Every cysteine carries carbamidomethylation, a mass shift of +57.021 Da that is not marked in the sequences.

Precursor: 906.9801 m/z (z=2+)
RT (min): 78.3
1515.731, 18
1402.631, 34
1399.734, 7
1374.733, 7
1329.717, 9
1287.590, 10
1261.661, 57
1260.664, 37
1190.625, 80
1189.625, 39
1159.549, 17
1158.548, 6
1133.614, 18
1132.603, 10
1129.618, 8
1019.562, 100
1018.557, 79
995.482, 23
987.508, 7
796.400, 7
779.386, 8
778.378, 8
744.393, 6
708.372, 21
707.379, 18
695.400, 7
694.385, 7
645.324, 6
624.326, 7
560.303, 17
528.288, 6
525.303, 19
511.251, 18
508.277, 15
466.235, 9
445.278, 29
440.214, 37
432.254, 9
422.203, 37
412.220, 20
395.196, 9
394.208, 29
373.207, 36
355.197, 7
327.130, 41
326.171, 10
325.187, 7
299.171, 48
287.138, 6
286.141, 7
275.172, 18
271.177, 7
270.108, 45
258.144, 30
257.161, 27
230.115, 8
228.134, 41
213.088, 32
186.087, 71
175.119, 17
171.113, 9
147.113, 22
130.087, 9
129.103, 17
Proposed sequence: LGGPDLAGNPTLFDAVQK, probability 99%
Share of listed intensity explained: 58%; Protein match: Probable transcriptional regulatory protein F6W70_08635 (F6W70_08635, A0A4Y4BB00); Residues: 38-55; Measured neutral mass: 1811.946 Da; Order not shown by the fragments: L1-G2, P10-L12, A15-V16
Identified fragments: y1-H2O 129.10 | y1-NH3 130.09 | y1 147.11 | b2 171.11 | b3 228.13 | y2-H2O 257.16 | y2-NH3 258.14 | int. GPD 270.11 | y2 275.17 | int. DAV 286.14 | int. AVQ 299.17 | b4 325.19 | int. PDL 326.17 | int. GGPD 327.13 | a5 412.22 | b5-H2O 422.20 | b5 440.21 | y4 445.28 | y5 560.30 | int. PTLFDA 645.32 | y6 707.38 | b9-NH3 778.38 | b9-NH3 M+1 779.39 | y9 1018.56 | y9 M+1 1019.56 | y10 1132.60 | y11 1189.63 | y12 1260.66 | y12 M+1 1261.66

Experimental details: Species of origin: Microbacterium sp. The sample: strain: HG3. Cleaved with trypsin. Tandem mass spectra were obtained on Q Exactive HF.